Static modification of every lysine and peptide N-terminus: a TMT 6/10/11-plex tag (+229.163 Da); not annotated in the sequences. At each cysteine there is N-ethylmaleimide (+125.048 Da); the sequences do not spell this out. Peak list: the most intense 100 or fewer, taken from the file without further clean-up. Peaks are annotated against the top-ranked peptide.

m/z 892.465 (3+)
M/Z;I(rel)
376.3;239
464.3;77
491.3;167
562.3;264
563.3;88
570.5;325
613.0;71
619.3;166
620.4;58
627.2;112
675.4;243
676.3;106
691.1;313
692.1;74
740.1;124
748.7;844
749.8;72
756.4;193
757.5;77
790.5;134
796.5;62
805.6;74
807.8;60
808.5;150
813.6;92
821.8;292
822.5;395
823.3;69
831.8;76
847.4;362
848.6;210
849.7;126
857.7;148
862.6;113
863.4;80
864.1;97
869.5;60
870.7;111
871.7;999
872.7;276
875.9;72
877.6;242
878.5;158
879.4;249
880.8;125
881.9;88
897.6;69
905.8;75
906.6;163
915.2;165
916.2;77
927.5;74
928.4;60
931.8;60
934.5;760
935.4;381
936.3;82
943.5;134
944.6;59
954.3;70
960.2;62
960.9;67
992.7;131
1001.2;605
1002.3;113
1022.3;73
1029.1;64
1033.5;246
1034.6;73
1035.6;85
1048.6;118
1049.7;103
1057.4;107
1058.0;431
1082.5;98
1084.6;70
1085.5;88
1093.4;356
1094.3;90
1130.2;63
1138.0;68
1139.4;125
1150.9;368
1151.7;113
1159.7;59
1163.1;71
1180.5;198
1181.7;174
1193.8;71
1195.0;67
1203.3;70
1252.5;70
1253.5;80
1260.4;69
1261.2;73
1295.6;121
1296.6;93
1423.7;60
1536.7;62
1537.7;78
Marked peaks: 376.3: y1 +K; 491.3: y2 +D; 562.3: y3 +A; 675.4: y4 +L; 790.5: y5 +D; 847.4: y6 +G; 934.5: y7 +S; 1033.5: y8 +V; 1180.5: y9 +F; 1295.6: y10 +D; 1423.7: y11 +Q; 1536.7: y12 +L; 1029.1: y17++; 1085.5: y18++ +L; 619.3: b3 +EFL; 756.4: b4 +H; 927.5: b6 +NG; 464.3: b6++; 1139.4: b8 +PD; 570.5: b8++; 1252.5: b9 +L; 691.1: b10++ +Q; 748.7: b11++ +D; 821.8: b12++ +F; 871.7: b13++ +V; 915.2: b14++ +S; 943.5: b15++ +G; 1001.2: b16++ +D; 1057.4: b17++ +L; 1093.4: b18++ +A; 1150.9: b19++ +D; 862.6: b13-H2O++; 1048.6: b17-H2O++; 563.3: y3 13C; 620.4: b3 13C; 676.3: y4 13C; 757.5: b4 13C; 848.6: y6 13C; 935.4: y7 13C; 1034.6: y8 13C; 1181.7: y9 13C; 1296.6: y10 13C
Peptide candidates: {"EFLHNGPDLQDFVSGDLADK": "99%"}
PTMs: only the fixed ones; Matched intensity: 61%; Backbone bonds with an ion: 16 of 19; Protein's organism: Mus musculus; Residues whose order the peaks leave open: E1-F2, N5-G6, P7-D8

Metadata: Biological source: Mus musculus. The study developed a mass spectrometric method to detect selenium incorporated into proteins in place of sulfur, focusing on thermogenic adipose tissue in mice. It examined facultative selenocysteine incorporation at cysteine sites such as UCP1 C253 and the effect of dietary selenium supplementation. For digestion, trypsin was used. Spectra were recorded on LTQ Orbitrap Velos using CID fragmentation. Low-resolution MS/MS; allow 0.5 m/z on fragment masses.